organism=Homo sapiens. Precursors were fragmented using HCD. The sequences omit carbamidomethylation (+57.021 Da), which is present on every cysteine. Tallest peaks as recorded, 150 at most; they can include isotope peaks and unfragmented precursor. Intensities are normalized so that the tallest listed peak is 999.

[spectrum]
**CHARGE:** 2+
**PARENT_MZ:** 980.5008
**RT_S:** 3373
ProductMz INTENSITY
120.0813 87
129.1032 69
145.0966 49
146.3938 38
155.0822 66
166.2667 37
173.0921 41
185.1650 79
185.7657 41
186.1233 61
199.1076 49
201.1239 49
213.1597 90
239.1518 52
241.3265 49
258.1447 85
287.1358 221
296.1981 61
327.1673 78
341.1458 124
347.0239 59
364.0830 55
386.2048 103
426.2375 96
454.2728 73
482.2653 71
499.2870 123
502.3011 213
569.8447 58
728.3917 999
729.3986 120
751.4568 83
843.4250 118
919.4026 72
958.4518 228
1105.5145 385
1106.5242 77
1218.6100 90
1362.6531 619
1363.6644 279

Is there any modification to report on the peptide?
No, none to report.

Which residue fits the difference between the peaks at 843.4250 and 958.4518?
Observed 115.0268, residue mass 115.0269, matched to aspartate (D).

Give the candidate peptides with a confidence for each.
1. LVTANVGSLFDDPENLQK (0.99)

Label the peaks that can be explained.
728.3917 -> y6; 1362.6531 -> y12; 1105.5145 -> y9; 1363.6644 -> y12 13C; 958.4518 -> y8; 287.1358 -> int(TAN); 502.3011 -> y4; 341.1458 -> int(PEN); 499.2870 -> b5; 729.3986 -> y6 13C; 843.4250 -> y7; 386.2048 -> int(VTAN); 1218.6100 -> y10; 213.1597 -> b2; 120.0813 -> imm F; 258.1447 -> y2-17; 185.1650 -> a2; 1106.5242 -> y9 13C; 482.2653 -> b5-17; 129.1032 -> y1-18; 155.0822 -> int(TA-18); 296.1981 -> b3-18; 201.1239 -> int(VT); 145.0966 -> int(TA-28); 173.0921 -> int(TA)

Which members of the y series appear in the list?
y4, y6, y7, y8, y9, y10 and y12.

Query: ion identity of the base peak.
Assignment for m/z 728.3917: y6, i.e. the last 6 residues (PENLQK), charge 1+.

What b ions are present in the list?
b2 and b5.

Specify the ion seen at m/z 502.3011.
m/z 502.3011 is y4: the last 4 residues (NLQK), charge 1+.